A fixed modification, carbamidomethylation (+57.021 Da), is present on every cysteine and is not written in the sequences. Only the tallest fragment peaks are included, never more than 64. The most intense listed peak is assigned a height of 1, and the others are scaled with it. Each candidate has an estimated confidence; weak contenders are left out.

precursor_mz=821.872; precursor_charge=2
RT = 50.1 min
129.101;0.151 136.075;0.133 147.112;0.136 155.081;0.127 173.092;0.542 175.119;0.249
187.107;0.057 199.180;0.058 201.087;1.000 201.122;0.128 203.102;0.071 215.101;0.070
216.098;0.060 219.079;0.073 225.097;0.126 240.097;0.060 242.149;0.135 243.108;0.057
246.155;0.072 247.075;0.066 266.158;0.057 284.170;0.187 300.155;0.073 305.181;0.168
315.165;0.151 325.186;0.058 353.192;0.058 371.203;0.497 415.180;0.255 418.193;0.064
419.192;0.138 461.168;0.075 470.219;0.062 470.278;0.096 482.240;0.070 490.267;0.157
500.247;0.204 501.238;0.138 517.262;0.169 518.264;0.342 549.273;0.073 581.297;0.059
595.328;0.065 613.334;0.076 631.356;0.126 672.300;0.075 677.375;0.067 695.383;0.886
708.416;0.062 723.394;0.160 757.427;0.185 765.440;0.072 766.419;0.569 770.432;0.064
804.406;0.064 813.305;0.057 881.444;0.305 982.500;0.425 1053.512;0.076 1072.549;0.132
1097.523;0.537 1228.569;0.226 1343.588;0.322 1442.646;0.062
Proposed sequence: AEVDMDTDAPQVSHK, confident
Molecular formula: C67H107N19O27S; Calculated monoisotopic mass: 1641.7305 Da; Bonds covered: 12 of 14; Species: Mus musculus; Precursor neutral mass: 1641.729 Da
Annotated peaks: 201.087 is b(2); 695.383 is y(6); 766.419 is y(7); 173.092 is a(2); 1097.523 is y(10); 371.203 is y(3); 982.500 is y(9); 1343.588 is y(12); 881.444 is y(8); 415.180 is b(4); 1228.569 is y(11); 284.170 is y(2); 315.165 is internal-QVS; 129.101 is y(1)-H2O; 147.112 is y(1); 225.097 is internal-SH; 470.278 is y(4); 461.168 is internal-VDMD; 672.300 is y(12)^2; 219.079 is internal-DM-CO; 300.155 is b(3); 549.273 is y(10)^2; 215.101 is internal-VD; 677.375 is y(6)-H2O; 247.075 is internal-DM; 1442.646 is y(13); 581.297 is y(5)-NH3; 353.192 is y(3)-H2O; 325.186 is internal-PQV; 187.107 is internal-VS; 266.158 is y(2)-H2O

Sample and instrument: The sample originates from Mus musculus. Sample conditions: genotype: wild type. Enzyme: trypsin. MS/MS on Q Exactive Plus, fragmentation by HCD.